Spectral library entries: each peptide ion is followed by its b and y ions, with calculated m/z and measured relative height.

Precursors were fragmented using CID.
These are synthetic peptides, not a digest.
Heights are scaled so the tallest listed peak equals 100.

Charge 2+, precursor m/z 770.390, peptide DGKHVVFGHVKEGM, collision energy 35
301.151, 2 "b3+"
336.122, 2 "y3+"
379.187, 1 "y7++"
392.211, 1 "b7++"
438.210, 2 "b4+"
452.721, 2 "y8++"
464.217, 19 "y4+"
489.251, 3 "b9++"
502.255, 1 "y9++"
537.278, 21 "b5+"
538.785, 10 "b10++"
563.286, 10 "y5+"
602.833, 21 "b11++"
620.319, 22 "y11++"
636.346, 23 "b6+"
667.354, 18 "b12++"
684.366, 8 "y12++"
695.865, 26 "b13++"
700.345, 5 "y6+"
712.877, 100 "y13++"
757.366, 21 "y7+"
783.415, 10 "b7+"
840.436, 5 "b8+"
904.435, 36 "y8+"
977.495, 13 "b9+"
1003.503, 37 "y9+"
1076.564, 26 "b10+"
1102.571, 20 "y10+"
1204.659, 5 "b11+"
1239.630, 20 "y11+"
1390.723, 1 "b13+"

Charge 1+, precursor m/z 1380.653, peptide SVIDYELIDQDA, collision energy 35
415.219, 1 "b4+"
448.167, 1 "y4+"
561.251, 1 "y5+"
578.282, 2 "b5+"
674.336, 14 "y6+"
707.325, 16 "b6+"
803.378, 10 "y7+"
820.409, 53 "b7+"
933.493, 88 "b8+"
966.441, 7 "y8+"
1048.520, 42 "b9+"
1081.468, 4 "y9+"
1176.578, 60 "b10+"
1194.552, 7 "y10+"
1291.605, 100 "b11+"

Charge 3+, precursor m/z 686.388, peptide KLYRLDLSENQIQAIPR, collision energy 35
193.132, 1 "y3++"
242.186, 2 "b2+"
272.172, 26 "y2+"
281.179, 1 "b4++"
292.679, 2 "y5++"
349.221, 2 "y6++"
385.256, 12 "y3+"
395.235, 10 "b6++"
405.250, 3 "b3+"
413.251, 4 "y7++"
456.293, 32 "y4+"
470.272, 5 "y8++"
495.293, 6 "b8++"
559.814, 12 "b9++"
561.351, 7 "b4+"
578.309, 23 "y10++"
584.352, 68 "y5+"
616.835, 14 "b10++"
634.852, 14 "y11++"
680.865, 22 "b11++"
692.365, 2 "y12++"
697.436, 44 "y6+"
737.407, 49 "b12++"
748.907, 5 "y13++"
789.462, 7 "b6+"
801.436, 30 "b13++"
825.494, 11 "y7+"
836.954, 16 "b14++"
893.497, 63 "b15++"
902.546, 9 "b7+"
908.489, 20 "y15++"
939.537, 13 "y8+"
965.031, 100 "y16++"
989.578, 4 "b8+"
1068.580, 4 "y9+"
1118.620, 4 "b9+"
1155.612, 10 "y10+"
1232.663, 4 "b10+"
1268.696, 2 "y11+"
1360.722, 2 "b11+"
1383.723, 1 "y12+"
1473.806, 1 "b12+"

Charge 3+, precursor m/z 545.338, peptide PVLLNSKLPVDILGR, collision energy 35
173.116, 1 "y3++"
175.119, 1 "y1+"
197.128, 10 "b2+"
232.140, 2 "y2+"
287.171, 1 "y5++"
310.213, 9 "b3+"
336.706, 1 "y6++"
345.224, 4 "y3+"
376.737, 1 "b7++"
385.232, 19 "y7++"
423.297, 4 "b4+"
433.279, 7 "b8++"
441.774, 8 "y8++"
458.309, 8 "y4+"
481.805, 2 "b9++"
505.821, 2 "y9++"
531.340, 5 "b10++"
537.340, 2 "b5+"
549.338, 1 "y10++"
573.336, 15 "y5+"
588.853, 7 "b11++"
606.359, 25 "y11++"
624.372, 1 "b6+"
645.395, 3 "b12++"
662.901, 31 "y12++"
672.404, 5 "y6+"
701.937, 2 "b13++"
719.443, 100 "y13++"
730.448, 1 "b14++"
752.466, 6 "b7+"
769.457, 46 "y7+"
865.551, 10 "b8+"
882.541, 6 "y8+"
962.603, 1 "b9+"
1010.636, 1 "y9+"
1061.672, 1 "b10+"
1097.668, 1 "y10+"
1176.699, 1 "b11+"
1211.711, 1 "y11+"

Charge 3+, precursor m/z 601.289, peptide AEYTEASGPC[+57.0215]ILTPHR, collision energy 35
175.119, 1 "y1+"
201.087, 5 "b2+"
205.119, 1 "y3++"
255.643, 1 "y4++"
312.178, 1 "y2+"
312.185, 1 "y5++"
364.150, 4 "b3+"
368.727, 1 "y6++"
409.231, 8 "y3+"
448.742, 1 "y7++"
465.198, 5 "b4+"
497.269, 5 "y8++"
510.278, 9 "y4+"
525.779, 15 "y9++"
569.295, 15 "y10++"
594.241, 3 "b5+"
623.362, 6 "y5+"
665.278, 4 "b6+"
669.335, 23 "y12++"
719.859, 23 "y13++"
736.446, 3 "y6+"
752.310, 4 "b7+"
801.391, 100 "y14++"
809.331, 1 "b8+"
814.375, 1 "b15++"
865.912, 1 "y15++"
896.477, 1 "y7+"
993.530, 1 "y8+"
1050.551, 1 "y9+"
1066.415, 1 "b10+"
1179.499, 1 "b11+"
1208.620, 1 "y11+"
1292.583, 1 "b12+"
1393.630, 1 "b13+"

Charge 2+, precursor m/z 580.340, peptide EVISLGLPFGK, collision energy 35
204.134, 3 "y2+"
229.118, 10 "b2+"
281.173, 1 "y5++"
342.202, 8 "b3+"
351.203, 3 "y3+"
366.226, 1 "y7++"
409.742, 2 "y8++"
429.234, 5 "b4+"
448.255, 92 "y4+"
466.284, 14 "y9++"
542.318, 13 "b5+"
561.340, 16 "y5+"
599.340, 4 "b6+"
618.361, 100 "y6+"
712.424, 18 "b7+"
731.445, 20 "y7+"
809.477, 1 "b8+"
818.477, 42 "y8+"
931.561, 15 "y9+"
956.545, 3 "b9+"
1013.567, 2 "b10+"
1030.630, 3 "y10+"

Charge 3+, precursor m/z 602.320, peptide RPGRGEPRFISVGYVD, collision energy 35
233.113, 7 "y2+"
234.146, 4 "b4++"
254.161, 7 "b2+"
262.656, 3 "b5++"
311.183, 2 "b3+"
327.178, 25 "b6++"
396.177, 2 "y3+"
453.198, 5 "y4+"
453.754, 5 "b8++"
467.284, 2 "b4+"
527.289, 21 "b9++"
528.280, 6 "y9++"
552.266, 23 "y5+"
576.806, 19 "y10++"
583.831, 28 "b10++"
627.347, 3 "b11++"
639.298, 3 "y6+"
641.327, 3 "y11++"
653.348, 4 "b6+"
676.881, 10 "b12++"
705.392, 32 "b13++"
747.889, 3 "y13++"
750.401, 3 "b7+"
752.383, 5 "y7+"
776.399, 27 "y14++"
786.923, 100 "b14++"
824.926, 19 "y15++"
836.458, 33 "b15++"
899.451, 1 "y8+"
906.502, 1 "b8+"
1053.570, 1 "b9+"
1055.552, 1 "y9+"
1152.605, 11 "y10+"
1166.654, 1 "b10+"
1281.647, 1 "y11+"
1338.669, 1 "y12+"

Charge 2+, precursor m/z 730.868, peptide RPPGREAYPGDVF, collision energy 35
254.161, 2 "b2+"
265.155, 1 "y2+"
347.193, 1 "b6++"
351.214, 1 "b3+"
380.182, 1 "y3+"
382.712, 1 "b7++"
408.235, 1 "b4+"
437.203, 1 "y4+"
464.243, 2 "b8++"
512.770, 1 "b9++"
527.254, 1 "y9++"
534.256, 3 "y5+"
541.281, 1 "b10++"
564.336, 1 "b5+"
598.794, 100 "b11++"
604.291, 1 "y11++"
648.328, 5 "b12++"
652.817, 2 "y12++"
693.379, 1 "b6+"
697.319, 1 "y6+"
764.416, 1 "b7+"
768.356, 1 "y7+"
897.399, 1 "y8+"
927.480, 1 "b8+"
1024.532, 1 "b9+"
1053.500, 1 "y9+"
1081.554, 1 "b10+"
1110.521, 1 "y10+"
1196.581, 1 "b11+"
1207.574, 4 "y11+"
1295.649, 1 "b12+"
1304.627, 5 "y12+"

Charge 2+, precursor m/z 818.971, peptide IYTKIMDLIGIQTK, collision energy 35
248.160, 4 "y2+"
277.155, 4 "b2+"
376.219, 13 "y3+"
378.202, 8 "b3+"
433.228, 1 "b7++"
444.263, 1 "y8++"
489.303, 15 "y4+"
506.297, 9 "b4+"
546.312, 66 "b9++"
546.325, 66 "y5+"
566.326, 1 "y10++"
574.823, 1 "b10++"
619.381, 36 "b5+"
630.373, 27 "y11++"
631.365, 6 "b11++"
659.409, 26 "y6+"
680.897, 68 "y12++"
695.394, 1 "b12++"
745.918, 3 "b13++"
750.422, 18 "b6+"
762.429, 18 "y13++"
772.493, 63 "y7+"
865.449, 43 "b7+"
887.520, 39 "y8+"
978.533, 18 "b8+"
1018.560, 100 "y9+"
1091.617, 45 "b9+"
1131.644, 77 "y10+"
1148.638, 10 "b10+"
1259.739, 9 "y11+"
1261.722, 29 "b11+"
1360.787, 11 "y12+"
1389.781, 8 "b12+"
1490.829, 4 "b13+"
1523.850, 1 "y13+"

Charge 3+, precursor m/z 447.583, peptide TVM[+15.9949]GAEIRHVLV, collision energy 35
201.123, 7 "b2+"
231.170, 1 "y2+"
234.152, 1 "y4++"
312.203, 1 "y5++"
330.239, 1 "y3+"
348.159, 1 "b3+"
368.745, 5 "y6++"
405.180, 1 "b4+"
433.266, 1 "y7++"
437.726, 1 "b8++"
467.298, 1 "y4+"
468.785, 1 "y8++"
476.217, 1 "b5+"
506.256, 3 "b9++"
555.790, 12 "b10++"
570.813, 100 "y10++"
605.260, 1 "b6+"
612.332, 8 "b11++"
620.348, 3 "y11++"
623.399, 1 "y5+"
718.344, 1 "b7+"
736.483, 1 "y6+"
865.525, 1 "y7+"
874.445, 1 "b8+"
936.562, 1 "y8+"
993.584, 1 "y9+"
1011.504, 1 "b9+"

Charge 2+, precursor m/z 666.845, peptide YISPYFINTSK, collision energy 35
234.145, 1 "y2+"
277.155, 26 "b2+"
335.193, 1 "y3+"
355.198, 1 "y6++"
364.187, 24 "b3+"
436.729, 3 "y7++"
449.235, 7 "y4+"
461.239, 1 "b4+"
485.256, 12 "y8++"
528.772, 78 "y9++"
562.320, 6 "y5+"
585.314, 1 "y10++"
624.303, 2 "b5+"
709.388, 8 "y6+"
771.371, 3 "b6+"
872.451, 5 "y7+"
884.455, 3 "b7+"
969.504, 64 "y8+"
998.498, 1 "b8+"
1056.536, 100 "y9+"
1099.546, 1 "b9+"
1169.620, 1 "y10+"
1186.578, 1 "b10+"

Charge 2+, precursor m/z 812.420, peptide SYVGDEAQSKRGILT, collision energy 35
233.150, 1 "y2+"
251.103, 19 "b2+"
346.234, 1 "y3+"
350.171, 9 "b3+"
403.255, 1 "y4+"
407.193, 3 "b4+"
451.775, 1 "y8++"
487.293, 6 "y9++"
522.219, 17 "b5+"
551.814, 48 "y10++"
559.356, 37 "y5+"
609.328, 7 "y11++"
611.297, 12 "b11++"
637.839, 40 "y12++"
639.807, 8 "b12++"
651.262, 8 "b6+"
687.373, 100 "y13++"
687.451, 100 "y6+"
696.349, 38 "b13++"
722.299, 10 "b7+"
752.891, 79 "b14++"
768.904, 12 "y14++"
774.483, 51 "y7+"
850.358, 8 "b8+"
902.542, 39 "y8+"
937.390, 6 "b9+"
973.579, 59 "y9+"
1065.485, 4 "b10+"
1102.621, 59 "y10+"
1217.648, 14 "y11+"
1221.586, 9 "b11+"
1274.670, 53 "y12+"
1278.607, 2 "b12+"
1373.738, 13 "y13+"
1391.691, 4 "b13+"
1504.775, 1 "b14+"
1536.802, 1 "y14+"